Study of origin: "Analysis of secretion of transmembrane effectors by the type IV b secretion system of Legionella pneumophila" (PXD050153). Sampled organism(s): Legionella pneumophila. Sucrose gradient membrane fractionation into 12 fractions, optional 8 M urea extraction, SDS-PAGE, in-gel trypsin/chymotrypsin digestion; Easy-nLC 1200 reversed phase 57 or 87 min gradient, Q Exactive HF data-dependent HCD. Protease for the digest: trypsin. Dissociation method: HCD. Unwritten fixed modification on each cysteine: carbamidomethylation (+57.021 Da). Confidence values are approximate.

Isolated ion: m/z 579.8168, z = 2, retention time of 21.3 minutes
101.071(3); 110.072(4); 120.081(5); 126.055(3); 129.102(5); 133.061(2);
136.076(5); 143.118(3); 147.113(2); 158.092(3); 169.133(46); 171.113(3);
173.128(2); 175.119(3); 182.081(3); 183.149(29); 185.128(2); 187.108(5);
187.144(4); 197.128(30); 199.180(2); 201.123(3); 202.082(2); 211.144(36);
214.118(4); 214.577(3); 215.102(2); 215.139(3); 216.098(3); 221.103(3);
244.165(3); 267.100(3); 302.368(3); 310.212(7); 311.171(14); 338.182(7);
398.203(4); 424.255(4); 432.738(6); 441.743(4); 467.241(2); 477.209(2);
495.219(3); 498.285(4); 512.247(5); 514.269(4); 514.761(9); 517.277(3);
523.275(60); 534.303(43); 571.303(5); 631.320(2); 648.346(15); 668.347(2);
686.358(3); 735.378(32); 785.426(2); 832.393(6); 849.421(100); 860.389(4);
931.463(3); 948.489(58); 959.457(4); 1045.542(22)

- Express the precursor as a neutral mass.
  1157.619 Da, calculated as (m/z − 1.00728) × 2.

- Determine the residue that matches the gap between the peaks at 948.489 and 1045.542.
  The step is 97.053; proline (P) has residue mass 97.053 and matches it.

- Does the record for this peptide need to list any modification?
  No, nothing to report.

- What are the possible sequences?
  LPVNSNPVRY (0.99)

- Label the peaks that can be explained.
  182.081 -> y1, 338.182 -> y2, 534.303 -> y4, 648.346 -> y5, 735.378 -> y6, 849.421 -> y7, 948.489 -> y8, 1045.542 -> y9, 523.275 -> y9(2+), 211.144 -> b2, 310.212 -> b3, 424.255 -> b4, 517.277 -> y4-NH3, 631.320 -> y5-NH3, 832.393 -> y7-NH3, 931.463 -> y8-NH3, 514.269 -> y9-H2O(2+), 514.761 -> y9-NH3(2+), 183.149 -> a2, 571.303 -> precursor-NH3(2+), 169.133 -> internal PV-CO, 197.128 -> internal PV, 202.082 -> internal NS, 214.118 -> internal VN, 311.171 -> internal PVN, 398.203 -> internal PVNS, 512.247 -> internal PVNSN, 136.076 -> immonium Y